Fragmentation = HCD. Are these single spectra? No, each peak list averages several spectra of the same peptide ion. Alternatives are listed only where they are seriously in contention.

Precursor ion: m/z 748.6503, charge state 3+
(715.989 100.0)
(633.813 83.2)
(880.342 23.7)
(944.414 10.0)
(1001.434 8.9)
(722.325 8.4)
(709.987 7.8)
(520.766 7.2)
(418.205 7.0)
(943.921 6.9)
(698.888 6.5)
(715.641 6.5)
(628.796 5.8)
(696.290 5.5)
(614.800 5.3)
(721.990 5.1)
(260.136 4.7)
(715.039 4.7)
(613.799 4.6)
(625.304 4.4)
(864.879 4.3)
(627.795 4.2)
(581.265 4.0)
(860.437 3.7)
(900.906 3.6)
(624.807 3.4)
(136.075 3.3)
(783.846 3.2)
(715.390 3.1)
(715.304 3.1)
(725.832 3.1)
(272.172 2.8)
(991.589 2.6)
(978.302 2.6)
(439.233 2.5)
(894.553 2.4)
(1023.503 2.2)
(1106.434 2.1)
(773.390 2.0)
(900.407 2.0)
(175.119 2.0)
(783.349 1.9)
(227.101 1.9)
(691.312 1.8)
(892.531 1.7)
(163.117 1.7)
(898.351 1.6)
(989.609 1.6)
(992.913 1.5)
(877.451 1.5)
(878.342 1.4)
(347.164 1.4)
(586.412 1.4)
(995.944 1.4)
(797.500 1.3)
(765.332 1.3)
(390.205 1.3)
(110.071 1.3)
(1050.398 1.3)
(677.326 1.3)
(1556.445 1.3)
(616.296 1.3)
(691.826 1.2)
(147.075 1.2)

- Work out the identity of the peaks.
  136.075 → Imm-Y
175.119 → y1
227.101 → internal PE
260.136 → b1
272.172 → y2
347.164 → b2
390.205 → a3
418.205 → b3
439.233 → y7^2
520.766 → y8^2
581.265 → b4
624.807 → y10-H2O^2
625.304 → y10-NH3^2
633.813 → y10^2
691.312 → y11^2
691.826 → y11^2 iso1
696.290 → b5
715.989 → prec-H3PO4^3
725.832 → y12-H3PO4^2
765.332 → b6-H3PO4
773.390 → y6-NH3
783.349 → y13-H3PO4^2
783.846 → y13-H3PO4^2 iso1
860.437 → y7-NH3
864.879 → y14-H3PO4^2
877.451 → y7
880.342 → b7-H3PO4
900.407 → y15-H3PO4^2
900.906 → y15-H3PO4^2 iso1
943.921 → y16-H3PO4^2
944.414 → y16-H3PO4^2 iso1
978.302 → b7
992.913 → y16^2
1023.503 → y8-NH3
1106.434 → b9-H3PO4

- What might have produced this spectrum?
  [+144.1021]-DSAYDS[+79.9663]DPEYSSFQRPR (firm)